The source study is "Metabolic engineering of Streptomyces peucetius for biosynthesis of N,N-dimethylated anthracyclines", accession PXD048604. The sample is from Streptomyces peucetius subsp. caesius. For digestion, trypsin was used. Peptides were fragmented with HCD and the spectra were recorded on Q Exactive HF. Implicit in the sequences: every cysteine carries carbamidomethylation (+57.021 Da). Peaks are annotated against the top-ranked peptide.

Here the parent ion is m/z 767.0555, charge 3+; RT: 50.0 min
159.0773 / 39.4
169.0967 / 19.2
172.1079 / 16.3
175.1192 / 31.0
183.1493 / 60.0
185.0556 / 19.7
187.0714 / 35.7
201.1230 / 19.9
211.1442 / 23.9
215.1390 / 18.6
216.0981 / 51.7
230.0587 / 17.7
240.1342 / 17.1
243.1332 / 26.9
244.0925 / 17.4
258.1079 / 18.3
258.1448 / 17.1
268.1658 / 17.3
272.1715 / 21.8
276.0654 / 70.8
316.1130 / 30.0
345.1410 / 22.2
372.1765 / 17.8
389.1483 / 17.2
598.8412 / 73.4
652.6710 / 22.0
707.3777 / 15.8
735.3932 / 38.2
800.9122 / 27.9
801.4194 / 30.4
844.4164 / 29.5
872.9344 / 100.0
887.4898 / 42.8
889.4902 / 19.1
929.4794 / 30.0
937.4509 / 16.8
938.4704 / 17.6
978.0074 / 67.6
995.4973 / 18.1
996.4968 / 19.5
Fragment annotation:
- y1 +R, 175.12
- y2 +P, 272.17
- y11²⁺, 598.84
- y14²⁺ +GTD, 735.39
- y15²⁺ +M, 800.91
- y16²⁺ +S, 844.42
- y17²⁺ +G, 872.93
- y18²⁺ +L, 929.48
- y19²⁺ +P, 978.01
- b2 +TG, 159.08
- b3 +G, 216.10
- b4 +E, 345.14
- int. PL-CO, 183.15
- int. GE, 187.07
- int. LS, 201.12
- int. PL, 211.14
- int. LGS-H2O, 240.13
- int. GGE, 244.09
- int. LGS, 258.14
- int. PLG, 268.17
- y15²⁺ iso1, 801.42
Best match: TGGEPLGSMGTDSPIAALSERPR
How sure: secure, 99%
Modified residues: none | Elemental formula: C95H159N29O35S | Intensity explained: 63% | Bond coverage: 11 of 22 | Protein's organism: Streptomyces peucetius | Neutral mass: 2298.145 Da | Order taken from the database: T1-G2, G10-D12, S13-R21